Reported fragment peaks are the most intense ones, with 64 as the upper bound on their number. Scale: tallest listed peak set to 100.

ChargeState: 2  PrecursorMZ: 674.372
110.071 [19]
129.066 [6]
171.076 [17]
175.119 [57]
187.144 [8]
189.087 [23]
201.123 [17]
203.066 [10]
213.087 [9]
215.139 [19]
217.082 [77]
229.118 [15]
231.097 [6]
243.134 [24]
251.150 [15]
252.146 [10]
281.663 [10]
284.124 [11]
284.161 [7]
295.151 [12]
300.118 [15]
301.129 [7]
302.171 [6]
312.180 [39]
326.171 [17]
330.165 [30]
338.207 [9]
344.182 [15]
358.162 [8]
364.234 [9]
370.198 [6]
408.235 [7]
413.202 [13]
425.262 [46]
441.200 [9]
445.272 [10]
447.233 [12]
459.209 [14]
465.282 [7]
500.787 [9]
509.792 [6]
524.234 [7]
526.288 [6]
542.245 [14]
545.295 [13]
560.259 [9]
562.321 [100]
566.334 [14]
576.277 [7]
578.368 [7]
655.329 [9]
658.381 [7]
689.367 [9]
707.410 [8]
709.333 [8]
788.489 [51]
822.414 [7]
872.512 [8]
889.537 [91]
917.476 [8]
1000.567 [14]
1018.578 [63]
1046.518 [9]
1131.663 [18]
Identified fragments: y1 (175.119); y2 (312.180); y3 (425.262); y4 (562.321); y5++ (338.207); y6 (788.489); y7 (889.537); y7++ (445.272); y8 (1018.578); y8++ (509.792); y9 (1131.663); y9++ (566.334); b2 (217.082); b3 (330.165); b4 (459.209); b5 (560.259); y2-NH3 (295.151); y3-NH3 (408.235); y4-NH3 (545.295); y5-NH3 (658.381); y7-NH3 (872.512); y8-H2O (1000.567); y8-H2O++ (500.787); b4-H2O (441.200); b5-H2O (542.245); b6-H2O (655.329); a2 (189.087); a3 (302.171); int TL-CO (187.144); int DL-CO (201.123); int ET-H2O (213.087); int TL (215.139); int DL (229.118); int ET (231.097); int LE (243.134); int LH (251.150); int LET-H2O (326.171); int LET (344.182); int DLE (358.162); int LLH (364.234); int TLLH (465.282); Imm-H (110.071)
Candidate: TDLETLLHLHR
Confidence in the match: high, 99%
Not ruled out: none found
Modifications: none
Elemental formula: C59H98N18O18
Cleavages seen: 9 of 10
Precursor neutral mass: 1346.729 Da

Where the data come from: Method used for fragmentation: HCD. No biological sample was used; the peptides were synthesised.